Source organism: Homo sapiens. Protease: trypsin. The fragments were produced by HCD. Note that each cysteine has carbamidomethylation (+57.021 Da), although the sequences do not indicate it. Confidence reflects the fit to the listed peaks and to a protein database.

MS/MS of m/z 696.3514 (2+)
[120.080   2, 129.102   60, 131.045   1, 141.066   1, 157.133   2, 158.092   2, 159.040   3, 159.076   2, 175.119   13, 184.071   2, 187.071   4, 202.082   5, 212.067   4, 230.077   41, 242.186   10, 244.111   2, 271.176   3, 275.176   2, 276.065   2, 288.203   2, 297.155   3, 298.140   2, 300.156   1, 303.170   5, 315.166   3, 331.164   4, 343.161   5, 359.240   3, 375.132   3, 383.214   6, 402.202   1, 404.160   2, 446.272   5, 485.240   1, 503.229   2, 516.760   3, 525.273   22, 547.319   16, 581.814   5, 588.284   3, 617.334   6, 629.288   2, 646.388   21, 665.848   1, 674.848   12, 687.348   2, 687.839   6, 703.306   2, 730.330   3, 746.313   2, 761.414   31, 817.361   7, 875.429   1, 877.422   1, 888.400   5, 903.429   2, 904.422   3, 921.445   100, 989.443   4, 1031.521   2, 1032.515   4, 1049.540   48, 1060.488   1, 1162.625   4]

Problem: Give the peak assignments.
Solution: a1 at 131.045, internal-SA-H2O at 141.066, y1-NH3 at 158.092, b1 at 159.040, internal-SA at 159.076, y1 at 175.119, a2 at 202.082, b2-H2O at 212.067, b2 at 230.077, internal-LK at 242.186, y2-NH3 at 271.176, internal-CD at 276.065, y2 at 288.203, a3 at 315.166, b3 at 343.161, y3 at 359.240, internal-CDV at 375.132, internal-KCD at 404.160, y4 at 446.272, internal-KCDV at 503.229, y9-NH3^2 at 516.760, y9^2 at 525.273, y5 at 547.319, y10^2 at 581.814, y11^2 at 617.334, y6 at 646.388, prec-H2O^2 at 687.348, prec-NH3^2 at 687.839, b6 at 746.313, y7 at 761.414, y8-H2O at 903.429, y8-NH3 at 904.422, y8 at 921.445, y9-H2O at 1031.521, y9-NH3 at 1032.515, y9 at 1049.540, y10 at 1162.625

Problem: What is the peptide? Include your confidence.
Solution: [Carbamyl]-DALKCDVTSALR [firm, 99%]

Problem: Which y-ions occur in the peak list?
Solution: y1, y2, y3, y4, y5, y6, y7, y8, y9, y10 and y11.

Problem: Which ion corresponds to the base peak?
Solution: m/z: 921.445 | Ion: y8 | Description: the last 8 residues (CDVTSALR), charge 1+